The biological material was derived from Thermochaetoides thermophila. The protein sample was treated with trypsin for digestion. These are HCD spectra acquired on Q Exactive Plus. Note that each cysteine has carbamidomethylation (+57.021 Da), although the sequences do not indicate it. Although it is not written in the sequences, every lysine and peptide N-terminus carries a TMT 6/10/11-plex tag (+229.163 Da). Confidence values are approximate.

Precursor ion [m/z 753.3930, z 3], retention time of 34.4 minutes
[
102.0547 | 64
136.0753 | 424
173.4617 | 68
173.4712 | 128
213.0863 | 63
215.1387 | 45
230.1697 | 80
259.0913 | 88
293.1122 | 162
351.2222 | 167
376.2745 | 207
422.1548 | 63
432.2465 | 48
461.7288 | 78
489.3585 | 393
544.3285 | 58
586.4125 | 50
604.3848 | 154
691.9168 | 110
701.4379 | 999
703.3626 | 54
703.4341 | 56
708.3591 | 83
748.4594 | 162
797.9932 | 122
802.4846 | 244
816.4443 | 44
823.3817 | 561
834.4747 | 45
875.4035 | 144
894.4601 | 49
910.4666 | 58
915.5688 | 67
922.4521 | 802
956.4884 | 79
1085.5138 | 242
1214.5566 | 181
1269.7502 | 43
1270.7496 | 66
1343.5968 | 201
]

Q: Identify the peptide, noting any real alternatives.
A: AMFEDVYEELTPDLK (very strong)

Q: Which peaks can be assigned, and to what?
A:
102.05  imm. E
136.08  imm. Y
213.09  PD internal
215.14  LT internal
230.17  whole tag
259.09  EE internal
293.11  YE internal
351.22  y4++
376.27  y1
422.15  YEE internal
432.25  b2
489.36  y2
604.38  y3
701.44  y4
708.36  b4
802.48  y5
823.38  b5
894.46  a6
915.57  y6
922.45  b6
1085.51  b7
1214.56  b8
1343.60  b9